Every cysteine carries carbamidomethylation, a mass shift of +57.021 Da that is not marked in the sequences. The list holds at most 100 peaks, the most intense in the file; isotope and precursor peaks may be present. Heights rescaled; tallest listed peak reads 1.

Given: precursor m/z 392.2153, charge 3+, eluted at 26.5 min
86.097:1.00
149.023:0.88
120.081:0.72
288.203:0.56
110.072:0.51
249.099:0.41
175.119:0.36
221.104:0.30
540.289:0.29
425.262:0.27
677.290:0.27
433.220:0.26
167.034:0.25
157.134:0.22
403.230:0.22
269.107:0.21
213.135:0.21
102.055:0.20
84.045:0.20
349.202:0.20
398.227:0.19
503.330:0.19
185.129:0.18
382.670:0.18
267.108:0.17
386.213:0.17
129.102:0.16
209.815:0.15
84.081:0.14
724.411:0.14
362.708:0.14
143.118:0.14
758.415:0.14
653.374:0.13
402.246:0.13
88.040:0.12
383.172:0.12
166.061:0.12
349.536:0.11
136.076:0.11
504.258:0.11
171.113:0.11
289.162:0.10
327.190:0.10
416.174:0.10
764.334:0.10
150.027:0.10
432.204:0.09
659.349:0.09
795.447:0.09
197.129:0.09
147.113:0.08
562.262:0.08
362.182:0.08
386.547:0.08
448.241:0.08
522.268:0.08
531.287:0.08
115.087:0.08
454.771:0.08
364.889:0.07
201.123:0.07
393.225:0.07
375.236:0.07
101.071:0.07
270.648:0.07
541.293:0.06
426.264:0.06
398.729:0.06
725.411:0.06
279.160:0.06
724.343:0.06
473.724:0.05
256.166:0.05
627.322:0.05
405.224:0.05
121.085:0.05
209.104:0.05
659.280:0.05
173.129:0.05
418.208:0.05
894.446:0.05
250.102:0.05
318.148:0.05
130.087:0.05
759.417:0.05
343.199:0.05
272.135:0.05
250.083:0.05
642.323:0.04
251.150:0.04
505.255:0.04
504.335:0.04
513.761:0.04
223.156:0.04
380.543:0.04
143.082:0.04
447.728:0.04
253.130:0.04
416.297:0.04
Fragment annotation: L/I immonium = 86.097, y2 = 288.203, H immonium = 110.072, b2-H2O = 249.099, y1 = 175.119, y4 = 540.289, y3 = 425.262, b4-H2O = 433.220, internal LA-CO = 157.134, y3 2+ = 213.135, a1 = 102.055, E-H2O immonium = 84.045, y9 3+ = 349.202, y7 2+ = 398.227, internal LA = 185.129, b2 = 267.108, prec-H2O 3+ = 386.213, y6 = 724.411, y6 2+ = 362.708, y5 = 653.374, D immonium = 88.040, y9 3+ M+1 = 349.536, b5-H2O = 504.258, y5 2+ = 327.190, y7 = 795.447, b3-H2O = 362.182, prec-H2O 3+ M+1 = 386.547, b5 = 522.268, internal AA-CO = 115.087, y8 2+ = 454.771, internal HLAA = 393.225, y4 2+ = 270.648, y4 M+1 = 541.293, y3 M+1 = 426.264, y7 2+ M+1 = 398.729, y6 M+1 = 725.411, internal LAA = 256.166, b2-H2O M+1 = 250.102, internal HL = 251.150, internal HL-CO = 223.156, internal AA = 143.082
Proposed peptides: {"EHLAALDHLR": "99%"}
Mods: none
Molecular formula: C51H83N17O15
Mass error: -1.2 ppm
Explained intensity: 51%
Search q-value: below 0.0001
Source protein: Protein translocase subunit SecA (secA, Q0K6N3)
Protein positions: 787-796
Protein's organism: Cupriavidus necator
Precursor neutral mass: 1173.624 Da
Residues the ladder does not order: none

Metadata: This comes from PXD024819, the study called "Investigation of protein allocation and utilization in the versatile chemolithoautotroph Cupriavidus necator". Material from Cupriavidus necator H16 was analysed. Proteolysis: trypsin. Fragment spectra were generated by HCD and measured on Q Exactive HF.